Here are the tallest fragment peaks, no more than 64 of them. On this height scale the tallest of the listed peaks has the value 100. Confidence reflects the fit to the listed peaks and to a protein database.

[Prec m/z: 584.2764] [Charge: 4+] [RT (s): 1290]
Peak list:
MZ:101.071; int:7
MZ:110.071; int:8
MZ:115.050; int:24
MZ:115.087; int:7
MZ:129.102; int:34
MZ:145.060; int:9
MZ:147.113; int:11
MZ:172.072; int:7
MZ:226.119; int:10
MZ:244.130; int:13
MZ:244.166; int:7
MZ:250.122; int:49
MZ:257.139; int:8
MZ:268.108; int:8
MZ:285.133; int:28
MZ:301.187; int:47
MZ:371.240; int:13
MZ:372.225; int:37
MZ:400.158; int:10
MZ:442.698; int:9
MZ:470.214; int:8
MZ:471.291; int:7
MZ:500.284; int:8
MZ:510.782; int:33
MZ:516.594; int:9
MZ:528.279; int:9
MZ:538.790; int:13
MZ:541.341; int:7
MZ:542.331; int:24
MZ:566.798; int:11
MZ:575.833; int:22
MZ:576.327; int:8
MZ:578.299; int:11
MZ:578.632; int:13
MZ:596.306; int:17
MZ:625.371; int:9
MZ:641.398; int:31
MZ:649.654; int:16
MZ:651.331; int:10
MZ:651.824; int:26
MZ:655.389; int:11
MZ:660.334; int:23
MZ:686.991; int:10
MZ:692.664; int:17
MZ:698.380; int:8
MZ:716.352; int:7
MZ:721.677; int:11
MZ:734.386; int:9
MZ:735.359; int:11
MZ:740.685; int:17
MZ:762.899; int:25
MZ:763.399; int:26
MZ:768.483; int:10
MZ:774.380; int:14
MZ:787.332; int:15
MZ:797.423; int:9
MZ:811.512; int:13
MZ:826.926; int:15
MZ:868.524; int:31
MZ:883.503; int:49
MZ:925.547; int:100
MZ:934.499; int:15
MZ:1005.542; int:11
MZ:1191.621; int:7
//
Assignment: GGGSEDRQPMQDAASLKQLDCK
Confidence: high, 99%
Formula: C93H156N30O36S2; Precursor mass error: +1.1 ppm; Share of listed intensity explained: 33%; Protein match: Uncharacterized protein (Amuc_1129, B2UR70); Residues: 174-195; Species: Akkermansia muciniphila; Stretches of unproven order: D6-Q8, S15-L16, K17-D20
Marked peaks: 250.122 = y2; 129.102 = y1-H2O; 651.824 = y12-NH3^2; 115.050 = b2; 660.334 = y12^2; 740.685 = y20^3; 596.306 = y11^2; 692.664 = y18^3; 649.654 = y17^3; 934.499 = y8; 787.332 = b8; 774.380 = y14^2; 538.790 = y10^2; 1005.542 = y9; 147.113 = y1; 721.677 = y19^3; 651.331 = y12-H2O^2; 516.594 = y14^3; 442.698 = b9^2; 734.386 = y6; 101.071 = Q immonium; 172.072 = b3
Further peaks fit a co-eluting peptide: SGVGGGLVAVAPGK (2+), giving 145.060 = b2; 244.130 = b3; 301.187 = y3; 372.225 = y4; 471.291 = y5; 528.279 = b7; 542.331 = y6; 641.398 = y7; 698.380 = b9; 868.524 = y10; 925.547 = y11

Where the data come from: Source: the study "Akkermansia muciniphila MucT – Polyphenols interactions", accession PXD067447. Sample: Akkermansia muciniphila ATCC BAA-835. The sample: strain: MucT (ATCC BAA-835); material: cells; medium: basal medium; treatment: vehicle control; time: 21 h. The digesting enzyme was trypsin. MS/MS on Orbitrap Exploris 480, fragmentation by HCD.